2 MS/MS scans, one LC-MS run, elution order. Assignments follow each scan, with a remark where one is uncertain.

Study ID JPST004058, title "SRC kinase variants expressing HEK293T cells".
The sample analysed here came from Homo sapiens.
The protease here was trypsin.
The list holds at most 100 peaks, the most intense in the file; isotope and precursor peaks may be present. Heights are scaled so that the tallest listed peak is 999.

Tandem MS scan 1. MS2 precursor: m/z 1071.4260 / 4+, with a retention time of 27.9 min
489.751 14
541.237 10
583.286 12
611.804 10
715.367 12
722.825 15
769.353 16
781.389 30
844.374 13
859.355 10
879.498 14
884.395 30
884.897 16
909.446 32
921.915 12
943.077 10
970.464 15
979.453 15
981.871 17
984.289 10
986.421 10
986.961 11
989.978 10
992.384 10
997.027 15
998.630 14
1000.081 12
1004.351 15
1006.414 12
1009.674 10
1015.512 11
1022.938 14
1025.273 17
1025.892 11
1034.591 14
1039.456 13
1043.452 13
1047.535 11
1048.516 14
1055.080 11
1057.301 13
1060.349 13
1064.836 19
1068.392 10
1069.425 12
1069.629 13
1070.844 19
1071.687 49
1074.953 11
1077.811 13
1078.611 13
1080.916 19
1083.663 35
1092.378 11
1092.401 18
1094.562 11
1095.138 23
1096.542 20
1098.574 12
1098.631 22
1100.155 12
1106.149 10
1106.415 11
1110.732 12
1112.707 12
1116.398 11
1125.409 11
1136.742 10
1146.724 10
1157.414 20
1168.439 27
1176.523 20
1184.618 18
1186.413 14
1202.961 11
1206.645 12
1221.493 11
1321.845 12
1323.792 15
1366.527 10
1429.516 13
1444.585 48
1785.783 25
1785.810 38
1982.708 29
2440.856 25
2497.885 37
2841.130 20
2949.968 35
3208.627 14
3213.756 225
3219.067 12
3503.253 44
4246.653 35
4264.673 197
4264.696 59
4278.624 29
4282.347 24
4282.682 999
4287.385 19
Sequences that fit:
- FTGYQAIQQQSSSETEGEGGNTADAS[+79.9663]S[+79.9663]EEEGDRVEEDGK (confidence 20%)
- FTGYQAIQQQSSSETEGEGGNT[+79.9663]ADASS[+79.9663]EEEGDRVEEDGK (confidence 10%)
- FTGYQAIQQQSSSETEGEGGNT[+79.9663]ADAS[+79.9663]SEEEGDRVEEDGK (confidence 5%)
The site of the modification is ambiguous.
Peak annotations (top candidate):
b7: 781.389
b8: 909.446
y31^3: 1125.409
b16: 1785.783
y17: 1982.708
y22: 2440.856
y23: 2497.885
p: 4282.682

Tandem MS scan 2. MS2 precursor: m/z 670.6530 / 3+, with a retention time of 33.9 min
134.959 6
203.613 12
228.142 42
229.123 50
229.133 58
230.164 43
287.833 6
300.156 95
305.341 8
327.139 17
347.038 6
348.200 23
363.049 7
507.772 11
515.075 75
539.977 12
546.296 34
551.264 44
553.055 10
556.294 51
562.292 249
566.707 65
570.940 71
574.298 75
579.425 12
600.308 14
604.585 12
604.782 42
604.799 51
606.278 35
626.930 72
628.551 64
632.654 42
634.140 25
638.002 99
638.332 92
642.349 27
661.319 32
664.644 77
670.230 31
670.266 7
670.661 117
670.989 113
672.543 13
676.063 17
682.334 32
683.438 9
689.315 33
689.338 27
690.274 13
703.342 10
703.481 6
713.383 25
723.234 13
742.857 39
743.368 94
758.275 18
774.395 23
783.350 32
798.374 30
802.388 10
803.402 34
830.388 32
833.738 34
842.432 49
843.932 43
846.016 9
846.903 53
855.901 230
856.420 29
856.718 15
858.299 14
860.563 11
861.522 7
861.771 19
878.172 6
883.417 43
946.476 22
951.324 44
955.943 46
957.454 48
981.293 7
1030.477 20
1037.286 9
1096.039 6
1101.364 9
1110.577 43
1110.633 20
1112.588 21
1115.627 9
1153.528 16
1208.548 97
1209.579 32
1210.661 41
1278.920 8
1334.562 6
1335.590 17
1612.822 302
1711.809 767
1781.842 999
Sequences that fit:
- VEAPEYIPISDDPKAS[+79.9663]AK (confidence 65%)
- VEAPEYIPIS[+79.9663]DDPKASAK (confidence 25%)
The site of the modification is ambiguous.
Peak annotations (top candidate):
b2: 229.123
b3: 300.156
y15^3: 570.940
y11^2: 604.782
p-H3PO4^3: 638.002
p-H3PO4^3 M+1: 638.332
y12^2: 661.319
p-H2O^3: 664.644
b6: 689.315
PEYIPI internal: 713.383
y13^2: 742.857
y14-H2O^2: 798.374
b7: 802.388
y16-H3PO4^2: 842.432
y15-H2O^2: 846.903
y15^2: 855.901
y17^2: 955.943
y11-H3PO4: 1110.577
y11: 1208.548
y15-H3PO4: 1612.822
y16: 1781.842